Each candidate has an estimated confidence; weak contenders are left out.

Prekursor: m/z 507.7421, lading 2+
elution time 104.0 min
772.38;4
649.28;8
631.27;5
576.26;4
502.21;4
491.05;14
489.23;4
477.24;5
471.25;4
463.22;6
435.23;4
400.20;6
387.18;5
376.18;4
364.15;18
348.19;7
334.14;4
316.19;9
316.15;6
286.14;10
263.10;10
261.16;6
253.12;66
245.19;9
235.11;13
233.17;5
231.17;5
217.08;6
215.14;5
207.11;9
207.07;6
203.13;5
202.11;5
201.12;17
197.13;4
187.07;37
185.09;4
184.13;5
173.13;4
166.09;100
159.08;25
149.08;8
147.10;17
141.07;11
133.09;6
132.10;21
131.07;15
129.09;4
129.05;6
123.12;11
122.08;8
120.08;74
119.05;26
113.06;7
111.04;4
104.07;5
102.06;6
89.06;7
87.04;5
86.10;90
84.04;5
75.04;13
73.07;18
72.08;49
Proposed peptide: GEVTDFLSF, very strong, 99%
Modifications: none
Chemical formula: C47H67N9O16
Theoretical neutral mass: 1013.4706 Da
Explained intensity: 66%
Backbone bonds with an ion: 7 of 8
Protein: Glycylpeptide N-tetradecanoyltransferase 1 (NMT1, P30419)
Organism: Homo sapiens
Neutral mass: 1013.470 Da
Stretches of unproven order: G1-E2
Assignments: 72.08 [V immonium], 84.04 [E-H2O immonium], 86.10 [L/I immonium], 102.06 [E immonium], 120.08 [F immonium], 159.08 [a2], 166.09 [y1], 173.13 [int(VT-CO)], 187.07 [b2], 201.12 [int(VT)], 217.08 [int(TD)], 233.17 [int(FL-CO)], 235.11 [y2-H2O], 253.12 [y2], 261.16 [int(FL)], 263.10 [int(DF)], 286.14 [b3], 316.15 [int(VTD)], 348.19 [y3-H2O], 364.15 [int(TDF)], 376.18 [int(DFL)], 387.18 [b4], 463.22 [int(VTDF)], 477.24 [int(TDFL)], 502.21 [b5], 631.27 [b6-H2O], 649.28 [b6]

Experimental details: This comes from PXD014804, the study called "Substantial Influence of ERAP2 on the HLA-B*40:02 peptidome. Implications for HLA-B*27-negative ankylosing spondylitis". Sample species: Homo sapiens. Recorded for this sample: strain: HMy2.C1R transfected with HLA-B*40:02; material: B lymphoblastoid cells; extract: HLA class I-bound peptides (W6/32 immunoaffinity, acid elution). No protease was used to prepare these peptides. Setup: Q Exactive, HCD.